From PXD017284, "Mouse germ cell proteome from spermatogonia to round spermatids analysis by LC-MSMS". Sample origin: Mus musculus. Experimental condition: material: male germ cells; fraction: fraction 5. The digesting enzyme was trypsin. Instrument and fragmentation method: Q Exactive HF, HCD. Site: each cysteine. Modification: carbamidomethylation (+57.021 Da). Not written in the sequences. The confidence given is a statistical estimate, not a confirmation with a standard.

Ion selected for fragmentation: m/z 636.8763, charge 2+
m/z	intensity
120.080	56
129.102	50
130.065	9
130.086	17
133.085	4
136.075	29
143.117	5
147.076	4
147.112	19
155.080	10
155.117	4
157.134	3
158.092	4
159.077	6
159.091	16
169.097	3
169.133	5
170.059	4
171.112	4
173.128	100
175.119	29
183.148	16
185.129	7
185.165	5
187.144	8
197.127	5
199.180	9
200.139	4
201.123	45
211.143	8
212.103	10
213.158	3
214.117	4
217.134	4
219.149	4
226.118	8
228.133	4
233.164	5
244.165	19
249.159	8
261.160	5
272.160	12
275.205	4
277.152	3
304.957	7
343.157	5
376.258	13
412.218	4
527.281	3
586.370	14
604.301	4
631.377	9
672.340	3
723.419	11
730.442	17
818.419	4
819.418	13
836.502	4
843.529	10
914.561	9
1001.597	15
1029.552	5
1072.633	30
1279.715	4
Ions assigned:
y1-H2O: 129.102
y1-NH3: 130.086
y1: 147.112
internal IA-CO: 157.134
internal AS: 159.077
a2: 173.128
internal IA: 185.129
internal IV-CO: 185.165
b2: 201.123
internal IV: 213.158
internal VN: 214.117
a3: 244.165
b3: 272.160
y2: 275.205
b5-H2O: 412.218
y5: 631.377
y6: 730.442
y7: 843.529
y8: 914.561
y9: 1001.597
y10: 1072.633
Proposed peptide: SIASAIVNELKK [99%]
Monoisotopic mass: 1271.7449 Da; Mass error: -5.4 ppm; Intensity explained: 51%; Source protein: Dual E2 ubiquitin-conjugating enzyme/E3 ubiquitin-protein ligase BIRC6 (Birc6, O88738); Position in protein: 233-244; Order not shown by the fragments: S1-I2, N8-L10